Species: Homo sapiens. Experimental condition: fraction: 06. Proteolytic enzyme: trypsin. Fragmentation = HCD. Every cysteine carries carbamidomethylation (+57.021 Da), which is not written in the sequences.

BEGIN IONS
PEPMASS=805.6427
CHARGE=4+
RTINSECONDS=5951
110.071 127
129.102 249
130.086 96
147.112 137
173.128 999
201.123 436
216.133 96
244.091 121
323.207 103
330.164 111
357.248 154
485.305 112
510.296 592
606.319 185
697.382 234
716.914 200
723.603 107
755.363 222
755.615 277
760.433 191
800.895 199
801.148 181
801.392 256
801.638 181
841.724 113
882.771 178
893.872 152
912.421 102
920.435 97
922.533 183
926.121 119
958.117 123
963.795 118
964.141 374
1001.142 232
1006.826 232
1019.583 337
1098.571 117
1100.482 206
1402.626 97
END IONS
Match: SLEN[Deamidated]ETLNKEEDCHSPTSKPPKPDQPLK
Posterior probability: 35%
Runners-up: SLENETLN[Deamidated]KEEDCHSPTSKPPKPDQPLK (confidence 35%); SLENETLNKEEDCHSPTSKPPKPDQPLK isolated at M+1 (confidence 15%)
From protein: Eukaryotic translation initiation factor 4B (EIF4B, P23588); Protein positions: 445-472; Species: Homo sapiens
Labelled peaks (first sequence): a2 at 173.13, y9++ at 510.30, b2 at 201.12, y25+++ at 964.14, y9 at 1019.58, y26++++ at 755.62, prec-NH3++++ at 801.39, y1-H2O at 129.10, y6 at 697.38, y13++ at 716.91, y14++ at 760.43, y16+++ at 606.32, y8 at 922.53, prec-NH3++++ isotope at 801.64, prec-H2O++++ at 801.15, y23+++ at 882.77, y3 at 357.25, y1 at 147.11, immonium H at 110.07, int DQ at 244.09, b22+++ at 841.72, y4 at 485.31, b3 at 330.16, int KPP at 323.21, b24+++ at 912.42, y1-NH3 at 130.09, int SK at 216.13